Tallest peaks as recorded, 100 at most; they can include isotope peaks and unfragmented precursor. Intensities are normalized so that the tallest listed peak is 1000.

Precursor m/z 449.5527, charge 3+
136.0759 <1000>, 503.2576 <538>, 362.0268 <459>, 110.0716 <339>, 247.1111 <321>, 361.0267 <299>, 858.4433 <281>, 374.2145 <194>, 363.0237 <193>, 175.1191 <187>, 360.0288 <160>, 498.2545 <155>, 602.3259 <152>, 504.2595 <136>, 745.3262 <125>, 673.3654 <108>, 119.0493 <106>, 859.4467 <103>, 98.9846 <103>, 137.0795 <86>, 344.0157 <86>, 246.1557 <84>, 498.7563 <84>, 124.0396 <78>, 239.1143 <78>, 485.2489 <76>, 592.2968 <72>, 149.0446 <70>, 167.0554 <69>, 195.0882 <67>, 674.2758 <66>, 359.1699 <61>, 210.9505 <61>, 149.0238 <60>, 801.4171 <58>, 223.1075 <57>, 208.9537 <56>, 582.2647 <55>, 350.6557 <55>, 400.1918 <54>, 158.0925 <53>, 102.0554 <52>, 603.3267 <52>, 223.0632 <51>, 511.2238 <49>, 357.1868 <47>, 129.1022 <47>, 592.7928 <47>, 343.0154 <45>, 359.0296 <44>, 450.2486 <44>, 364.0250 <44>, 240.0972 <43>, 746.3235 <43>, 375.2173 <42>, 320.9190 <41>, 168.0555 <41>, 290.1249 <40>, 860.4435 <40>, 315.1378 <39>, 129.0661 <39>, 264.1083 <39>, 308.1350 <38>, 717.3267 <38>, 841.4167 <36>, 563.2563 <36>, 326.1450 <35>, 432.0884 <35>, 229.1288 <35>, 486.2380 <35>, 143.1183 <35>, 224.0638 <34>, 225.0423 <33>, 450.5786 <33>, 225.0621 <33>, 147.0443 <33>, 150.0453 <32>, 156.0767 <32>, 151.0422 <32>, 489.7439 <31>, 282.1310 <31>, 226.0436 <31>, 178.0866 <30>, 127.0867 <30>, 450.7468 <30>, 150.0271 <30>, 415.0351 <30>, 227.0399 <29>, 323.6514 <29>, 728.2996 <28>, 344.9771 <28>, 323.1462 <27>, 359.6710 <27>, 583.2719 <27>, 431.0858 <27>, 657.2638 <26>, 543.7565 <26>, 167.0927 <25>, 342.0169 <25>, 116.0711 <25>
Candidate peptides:
- YSTHGQAVEQAR, probability 99%
Mass error: -0.9 ppm
Share of listed intensity explained: 55%
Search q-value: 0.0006
From protein: Fondue, isoform B (fon, Q9VIX7)
Residues: 35-46
Species: Drosophila melanogaster
Observed mass: 1345.636 Da
Stretches of unproven order: S2-T3
Labelled peaks: imm E at 102.0554, imm H at 110.0716, imm Y at 136.0759, imm Y isotope at 137.0795, y1-NH3 at 158.0925, internal HG-CO at 167.0927, y1 at 175.1191, internal HG at 195.0882, a2 at 223.1075, y2-NH3 at 229.1288, internal TH at 239.1143, y2 at 246.1557, internal STH-H2O at 308.1350, internal HGQ at 323.1462, internal STH at 326.1450, y3-NH3 at 357.1868, y3 at 374.2145, y3 isotope at 375.2173, y4-H2O at 485.2489, y9-NH3++ at 489.7439, y9++ at 498.2545, y9++ isotope at 498.7563, y4 at 503.2576, y4 isotope at 504.2595, y11++ at 592.2968, y11++ isotope at 592.7928, y5 at 602.3259, y5 isotope at 603.3267, b6-NH3 at 657.2638, y6 at 673.3654, a7 at 717.3267, b7-NH3 at 728.2996, b7 at 745.3262, b7 isotope at 746.3235, y7 at 801.4171, y8-NH3 at 841.4167, y8 at 858.4433, y8 isotope at 859.4467, y8 2nd isotope at 860.4435

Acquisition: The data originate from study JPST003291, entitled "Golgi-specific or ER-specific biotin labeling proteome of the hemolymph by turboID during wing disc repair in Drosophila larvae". Organism: Drosophila melanogaster. Recorded for this sample: material: larval hemolymph; genotype: fat body Mgat2-V5-TurboID (Golgi-targeted); treatment: wing disc ablation. The proteins were cleaved with trypsin. Fragment spectra were generated by HCD and measured on Q Exactive.